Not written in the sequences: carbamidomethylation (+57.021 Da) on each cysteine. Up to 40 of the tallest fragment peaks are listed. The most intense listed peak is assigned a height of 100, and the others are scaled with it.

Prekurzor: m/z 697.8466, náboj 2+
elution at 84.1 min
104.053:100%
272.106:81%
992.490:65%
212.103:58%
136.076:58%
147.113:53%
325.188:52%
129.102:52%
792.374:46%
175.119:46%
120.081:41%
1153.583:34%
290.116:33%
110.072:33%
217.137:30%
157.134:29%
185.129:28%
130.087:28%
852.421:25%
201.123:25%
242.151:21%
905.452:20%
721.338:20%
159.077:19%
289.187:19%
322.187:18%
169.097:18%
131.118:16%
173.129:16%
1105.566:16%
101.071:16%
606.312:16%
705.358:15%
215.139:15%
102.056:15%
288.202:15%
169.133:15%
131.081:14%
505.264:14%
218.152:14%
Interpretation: ASMISIADTSEAAK
Confidence: 0.99
Modified residues: none; Calculated monoisotopic mass: 1393.6759 Da; Matched intensity: 57%; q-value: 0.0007; Protein match: Serine/threonine-protein kinase akt-1 (akt-1, Q17941); Location: 171-184
Annotated peaks:
m/z 102.06: imm. E
m/z 104.05: imm. M
m/z 129.10: y(1)-H2O
m/z 130.09: y(1)-NH3
m/z 131.08: a(2)
m/z 147.11: y(1)
m/z 157.13: internal-IA-CO
m/z 159.08: b(2)
m/z 185.13: internal-IA
m/z 201.12: y(2)-NH3
m/z 218.15: y(2)
m/z 272.11: b(3)-H2O
m/z 289.19: y(3)
m/z 290.12: b(3)
m/z 505.26: y(5)
m/z 606.31: y(6)
m/z 721.34: y(7)
m/z 792.37: y(8)
m/z 905.45: y(9)
m/z 992.49: y(10)
m/z 1105.57: y(11)

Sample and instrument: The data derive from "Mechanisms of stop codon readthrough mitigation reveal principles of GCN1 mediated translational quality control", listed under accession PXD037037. The study's record names Caenorhabditis elegans and Homo sapiens. The proteins were cleaved with trypsin. Acquisition details: instrument Q Exactive HF, fragmentation HCD.